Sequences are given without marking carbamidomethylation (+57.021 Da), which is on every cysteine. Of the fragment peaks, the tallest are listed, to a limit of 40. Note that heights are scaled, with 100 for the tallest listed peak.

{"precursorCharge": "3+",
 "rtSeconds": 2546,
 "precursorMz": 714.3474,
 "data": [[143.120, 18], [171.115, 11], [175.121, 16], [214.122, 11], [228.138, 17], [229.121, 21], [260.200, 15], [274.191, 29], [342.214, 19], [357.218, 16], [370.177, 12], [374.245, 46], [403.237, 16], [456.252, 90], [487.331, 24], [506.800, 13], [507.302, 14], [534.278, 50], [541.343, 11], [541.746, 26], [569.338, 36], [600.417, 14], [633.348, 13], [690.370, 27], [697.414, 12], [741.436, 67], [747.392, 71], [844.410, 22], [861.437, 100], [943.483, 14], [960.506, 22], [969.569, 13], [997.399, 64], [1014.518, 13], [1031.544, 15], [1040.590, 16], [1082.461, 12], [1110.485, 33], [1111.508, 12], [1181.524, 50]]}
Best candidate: VDSENHEDAIAVNGGVMEVR
Estimated probability: 99%
Mods: none; Chemical formula: C87H141N27O34S; Calculated monoisotopic mass: 2139.9855 Da; Backbone bonds with an ion: 11 of 19; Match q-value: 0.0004; Protein's organism: Carnobacterium divergens; Residues whose order the peaks leave open: V1-A9
Explained peaks:
175.121	y1 +R
274.191	y2 +V
403.237	y3 +E
534.278	y4 +M
633.348	y5 +V
690.370	y6 +G
747.392	y7 +G
861.437	y8 +N
960.506	y9 +V
1031.544	y10 +A
997.399	b9
1110.485	b10 +I
1181.524	b11 +A
844.410	y8-NH3
943.483	y9-NH3
1014.518	y10-NH3
143.120	int AV-CO
171.115	int AV
214.122	int VN
229.121	int EV

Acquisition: Recorded for this sample: material: bacterial cells; medium: meat simulation medium; time: exponential growth phase. Enzyme used for proteolysis: trypsin. Instrument and fragmentation method: Q Exactive HF-X, HCD.